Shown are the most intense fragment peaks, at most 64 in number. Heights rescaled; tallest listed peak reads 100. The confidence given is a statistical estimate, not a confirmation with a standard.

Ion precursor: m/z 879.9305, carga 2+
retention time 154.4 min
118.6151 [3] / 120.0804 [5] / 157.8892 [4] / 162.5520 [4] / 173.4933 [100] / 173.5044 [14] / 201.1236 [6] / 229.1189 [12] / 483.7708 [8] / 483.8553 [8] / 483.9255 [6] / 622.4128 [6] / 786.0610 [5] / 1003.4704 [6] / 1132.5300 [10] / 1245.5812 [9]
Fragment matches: y8 (1003.47); y9 +E (1132.53); y10 +L (1245.58); b2 +DL (229.12); a2 (201.12)
ID: DLVWLEEIQEEAER
Probability: 0.90
Lower-ranked matches: none
Chemical formula: C77H119N19O28 | Theoretical neutral mass: 1757.8472 Da | Error: -0.4 ppm | Share of listed intensity explained: 21% | Cleavages seen: 4 of 13 | Protein's organism: Homo sapiens | Precursor neutral mass: 1757.846 Da

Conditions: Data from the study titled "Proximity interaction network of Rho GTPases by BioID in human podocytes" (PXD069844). The sample material stems from Homo sapiens. Recorded for this sample: material: immortalized podocytes, streptavidin pulldown; treatment: BioID bait Rac1; genotype: wild type. Protease: trypsin. These spectra were measured on Orbitrap Fusion.